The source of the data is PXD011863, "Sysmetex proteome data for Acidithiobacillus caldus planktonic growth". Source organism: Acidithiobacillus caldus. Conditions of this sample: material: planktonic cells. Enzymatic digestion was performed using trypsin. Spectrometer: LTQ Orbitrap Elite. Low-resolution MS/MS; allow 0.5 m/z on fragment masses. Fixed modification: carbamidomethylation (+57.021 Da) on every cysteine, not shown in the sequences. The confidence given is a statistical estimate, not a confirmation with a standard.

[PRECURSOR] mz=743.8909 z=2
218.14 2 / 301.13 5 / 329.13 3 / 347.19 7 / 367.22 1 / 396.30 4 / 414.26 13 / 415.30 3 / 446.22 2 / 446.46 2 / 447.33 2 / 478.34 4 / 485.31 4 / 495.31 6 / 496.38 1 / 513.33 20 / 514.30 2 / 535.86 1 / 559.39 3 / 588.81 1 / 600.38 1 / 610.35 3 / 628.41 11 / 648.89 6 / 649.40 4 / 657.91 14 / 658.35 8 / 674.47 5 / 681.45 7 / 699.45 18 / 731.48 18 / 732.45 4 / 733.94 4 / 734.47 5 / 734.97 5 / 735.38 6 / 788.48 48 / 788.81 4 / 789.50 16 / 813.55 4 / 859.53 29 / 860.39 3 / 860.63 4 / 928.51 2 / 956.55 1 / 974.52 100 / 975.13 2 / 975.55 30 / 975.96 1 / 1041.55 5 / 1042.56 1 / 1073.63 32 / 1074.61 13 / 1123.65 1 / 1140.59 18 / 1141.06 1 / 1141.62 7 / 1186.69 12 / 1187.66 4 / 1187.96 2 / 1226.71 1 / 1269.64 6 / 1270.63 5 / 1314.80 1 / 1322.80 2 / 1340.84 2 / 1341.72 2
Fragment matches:
974.52,y10
788.48,y8
1073.63,y11
859.53,y9
513.33,b5
699.45,b7
1140.59,b12
731.48,y7
657.91,y13++
1074.61,y11 M+1
414.26,b4
1186.69,y12
628.41,b6
681.45,b7-H2O
347.19,y3
1269.64,b13
495.31,b5-H2O
648.89,y13-H2O++
1270.63,b13 M+1
734.97,parent-H2O++
301.13,b3
674.47,y6
1041.55,b11
1187.66,y12 M+1
396.30,b4-H2O
732.45,y7 M+1
485.31,a5
813.55,b9
610.35,b6-H2O
860.39,y9 M+1
559.39,y5
415.30,b4 M+1
928.51,b10
514.30,b5 M+1
1042.56,b11 M+1
1123.65,b12-NH3
956.55,y10-H2O
Peptide matches:
1. TAQLVDAGGDLVEAK, probability 0.99
PTMs: none
Molecular formula: C63H107N17O24
Precursor error: -0.2 ppm
Bond coverage: 12 of 14
Source protein: YtxH domain-containing protein (BAE27_05645, A0A1E7YVF9)
Protein positions: 66-80
Species: Acidithiobacillus caldus
Observed mass: 1485.767 Da
Order not fixed by the main ion series: T1-A2, A14-K15